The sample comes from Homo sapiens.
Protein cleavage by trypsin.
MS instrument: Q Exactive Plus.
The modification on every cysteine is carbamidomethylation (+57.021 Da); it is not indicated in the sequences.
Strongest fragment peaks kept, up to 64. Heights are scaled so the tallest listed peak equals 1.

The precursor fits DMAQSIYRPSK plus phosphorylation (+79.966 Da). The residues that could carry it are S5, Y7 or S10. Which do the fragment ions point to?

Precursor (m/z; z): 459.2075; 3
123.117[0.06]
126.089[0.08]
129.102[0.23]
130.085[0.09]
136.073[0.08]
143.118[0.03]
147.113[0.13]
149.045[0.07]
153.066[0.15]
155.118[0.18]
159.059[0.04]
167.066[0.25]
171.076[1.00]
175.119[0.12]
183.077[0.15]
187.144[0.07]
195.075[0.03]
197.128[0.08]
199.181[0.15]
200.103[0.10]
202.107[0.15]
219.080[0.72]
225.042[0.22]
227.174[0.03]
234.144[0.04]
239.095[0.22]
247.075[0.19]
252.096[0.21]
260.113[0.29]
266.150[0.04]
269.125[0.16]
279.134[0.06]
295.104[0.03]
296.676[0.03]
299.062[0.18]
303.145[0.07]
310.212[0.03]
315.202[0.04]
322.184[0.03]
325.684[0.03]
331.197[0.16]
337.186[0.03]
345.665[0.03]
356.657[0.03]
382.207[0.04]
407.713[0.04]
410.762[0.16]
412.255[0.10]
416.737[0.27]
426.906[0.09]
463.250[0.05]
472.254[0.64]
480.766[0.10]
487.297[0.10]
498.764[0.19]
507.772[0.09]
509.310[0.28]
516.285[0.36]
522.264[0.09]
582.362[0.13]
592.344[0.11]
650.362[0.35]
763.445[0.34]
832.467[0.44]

When tested against y5++ at 325.684, y5 at 650.362 and y6 at 763.445, the placement at S5 holds and the placement at Y7 does not. The ion evidence from y3 at 331.197, y5 at 650.362 and y6 at 763.445 matches a modified S5 and not a modification on S10. The site is S5: DMAQS(ph)IYRPSK.

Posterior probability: 99%
Marked peaks:
m/z 129.102: y1-H2O
m/z 130.085: y1-NH3
m/z 147.113: y1
m/z 219.080: a2
m/z 234.144: y2
m/z 247.075: b2
m/z 325.684: y5++
m/z 331.197: y3
m/z 416.737: y7-H3PO4++
m/z 480.766: y8-H3PO4++
m/z 487.297: y4
m/z 516.285: y9-H3PO4++
m/z 650.362: y5
m/z 763.445: y6
m/z 832.467: y7-H3PO4